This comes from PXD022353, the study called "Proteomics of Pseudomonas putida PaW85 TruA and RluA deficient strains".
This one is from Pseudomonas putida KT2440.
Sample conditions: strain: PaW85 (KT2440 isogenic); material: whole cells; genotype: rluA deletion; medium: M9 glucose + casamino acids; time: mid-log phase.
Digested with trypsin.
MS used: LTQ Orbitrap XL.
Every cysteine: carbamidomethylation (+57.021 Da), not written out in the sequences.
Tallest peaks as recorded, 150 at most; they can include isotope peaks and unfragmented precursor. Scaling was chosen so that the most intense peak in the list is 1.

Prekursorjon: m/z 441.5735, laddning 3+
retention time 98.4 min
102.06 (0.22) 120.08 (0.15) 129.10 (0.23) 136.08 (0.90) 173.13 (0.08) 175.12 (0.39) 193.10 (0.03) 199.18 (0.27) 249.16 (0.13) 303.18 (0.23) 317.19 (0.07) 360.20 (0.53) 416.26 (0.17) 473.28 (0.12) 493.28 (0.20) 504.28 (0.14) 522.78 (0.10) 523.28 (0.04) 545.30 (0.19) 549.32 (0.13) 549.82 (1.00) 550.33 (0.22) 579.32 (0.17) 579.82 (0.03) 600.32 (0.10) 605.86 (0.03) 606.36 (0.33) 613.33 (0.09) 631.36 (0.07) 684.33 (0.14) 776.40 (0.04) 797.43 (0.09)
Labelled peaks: 102.06 (imm(E)); 120.08 (imm(F)); 175.12 (y1); 303.18 (y2); 360.20 (y3); 473.28 (y4); 545.30 (b5-H2O); 631.36 (y6)
Top candidate: KSSFLEGTIGQR
Probability correct: 45%
Alternatives: KSSFLEGTLGQR, 45%
Measured neutral mass: 1321.699 Da